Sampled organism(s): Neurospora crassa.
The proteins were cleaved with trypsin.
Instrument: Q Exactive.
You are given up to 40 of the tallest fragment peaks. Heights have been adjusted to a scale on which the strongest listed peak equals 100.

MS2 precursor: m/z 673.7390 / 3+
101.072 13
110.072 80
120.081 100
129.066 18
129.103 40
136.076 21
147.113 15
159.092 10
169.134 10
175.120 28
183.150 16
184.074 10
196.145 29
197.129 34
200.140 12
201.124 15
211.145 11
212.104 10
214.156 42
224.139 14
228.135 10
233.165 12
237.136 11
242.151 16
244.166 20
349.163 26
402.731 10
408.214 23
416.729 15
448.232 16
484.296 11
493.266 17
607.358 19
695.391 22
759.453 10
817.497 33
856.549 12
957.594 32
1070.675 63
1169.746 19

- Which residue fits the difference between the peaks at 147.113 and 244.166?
  Difference 97.053, in line with proline (P) (residue mass 97.053).

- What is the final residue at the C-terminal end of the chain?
  Lysine, symbol K.

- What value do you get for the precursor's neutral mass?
  The m/z less the proton mass (1.00728), all multiplied by 3, is 2018.195 Da.

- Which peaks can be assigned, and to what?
  y1 +K = 147.11 | y2 +P = 244.17 | y7 = 856.55 | y8 +T = 957.59 | y9 +I = 1070.68 | y10 +V = 1169.75 | y13^2+ +PNH = 759.45 | b2 +QI = 242.15 | y1-H2O = 129.10 | b2-H2O = 224.14 | b4-H2O = 484.30 | b6-H2O = 695.39 | b7-H2O^2+ = 416.73 | a1 = 101.07 | a2 = 214.16 | internal LP-CO = 183.15 | internal LP = 211.15 | internal PN = 212.10 | internal HV = 237.14 | internal PNH = 349.16 | internal PNHV = 448.23 | imm H = 110.07 | imm F = 120.08

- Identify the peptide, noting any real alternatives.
  QIFLPNHVITFVRPLPK (99%)

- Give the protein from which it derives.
  Large ribosomal subunit protein uL23m (mrp20, Q7SA60), residues 23 to 39.